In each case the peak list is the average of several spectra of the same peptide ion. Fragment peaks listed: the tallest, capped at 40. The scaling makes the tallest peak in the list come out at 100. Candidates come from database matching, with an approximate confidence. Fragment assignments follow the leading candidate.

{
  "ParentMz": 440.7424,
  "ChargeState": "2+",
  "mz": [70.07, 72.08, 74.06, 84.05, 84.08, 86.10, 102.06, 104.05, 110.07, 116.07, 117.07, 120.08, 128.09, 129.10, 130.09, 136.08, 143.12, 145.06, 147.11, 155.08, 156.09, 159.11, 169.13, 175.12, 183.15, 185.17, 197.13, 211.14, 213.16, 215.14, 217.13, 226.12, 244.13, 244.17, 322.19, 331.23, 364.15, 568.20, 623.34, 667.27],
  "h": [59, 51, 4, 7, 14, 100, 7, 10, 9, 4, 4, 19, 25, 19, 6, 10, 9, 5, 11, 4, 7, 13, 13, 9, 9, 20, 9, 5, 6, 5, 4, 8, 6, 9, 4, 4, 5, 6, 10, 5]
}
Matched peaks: y1 at 147.11, y3 at 331.23, y5 at 623.34, b2 at 145.06, y1-H2O at 129.10, y1-NH3 at 130.09, a2 at 117.07, int(YEA) at 364.15, imm(E-H2O) at 84.05, imm(K-NH3) at 84.08, imm(L/I) at 86.10, imm(E) at 102.06, imm(Y) at 136.08
Best candidate: SGLYEALK (99%)
Mods: none
Intensity explained: 38%
Protein: Probable diguanylate cyclase DgcF (dgcF, P76147)
Organism: Escherichia coli

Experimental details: Source species: Escherichia coli. Fragmented by HCD.